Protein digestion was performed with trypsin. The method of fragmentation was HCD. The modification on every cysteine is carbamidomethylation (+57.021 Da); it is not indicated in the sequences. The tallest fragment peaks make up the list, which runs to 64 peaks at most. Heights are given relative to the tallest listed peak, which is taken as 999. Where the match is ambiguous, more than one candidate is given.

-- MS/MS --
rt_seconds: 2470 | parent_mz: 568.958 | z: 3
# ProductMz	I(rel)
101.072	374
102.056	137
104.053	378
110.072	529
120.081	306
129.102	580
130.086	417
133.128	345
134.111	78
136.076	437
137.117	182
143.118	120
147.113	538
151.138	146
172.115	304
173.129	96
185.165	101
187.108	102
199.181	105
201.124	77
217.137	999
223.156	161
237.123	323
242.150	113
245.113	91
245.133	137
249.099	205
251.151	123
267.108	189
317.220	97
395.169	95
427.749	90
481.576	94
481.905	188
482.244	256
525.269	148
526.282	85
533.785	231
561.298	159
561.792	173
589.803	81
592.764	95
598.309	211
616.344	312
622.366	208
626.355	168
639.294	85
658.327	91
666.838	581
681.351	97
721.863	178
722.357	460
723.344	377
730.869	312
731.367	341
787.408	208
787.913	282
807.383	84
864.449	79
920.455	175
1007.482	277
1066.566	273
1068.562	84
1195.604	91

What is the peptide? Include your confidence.
  MLQHEPDRAFYGLK: confident, 99%

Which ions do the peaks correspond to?
101.07 is imm Q, 102.06 is imm E, 104.05 is imm M, 110.07 is imm H, 120.08 is imm F, 129.10 is y1-H2O, 130.09 is y1-NH3, 136.08 is imm Y, 147.11 is y1, 217.14 is a2, 242.15 is internal-LQ, 245.13 is b2, 249.10 is internal-HE-H2O, 267.11 is internal-HE, 317.22 is y3, 395.17 is internal-QHE, 427.75 is y7++, 525.27 is y9-NH3++, 533.79 is y9++, 589.80 is y10-NH3++, 598.31 is y10++, 639.29 is b5, 658.33 is y11-NH3++, 666.84 is y11++, 681.35 is y6-NH3, 721.86 is y12-H2O++, 722.36 is y12-NH3++, 723.34 is b12++, 730.87 is y12++, 731.37 is y12++ isotope, 787.41 is y13++, 787.91 is y13++ isotope, 1007.48 is b8, 1066.57 is y9, 1195.60 is y10

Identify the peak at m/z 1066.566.
For m/z 1066.566, the assignment is y9: the last 9 residues (PDRAFYGLK), charge 1+.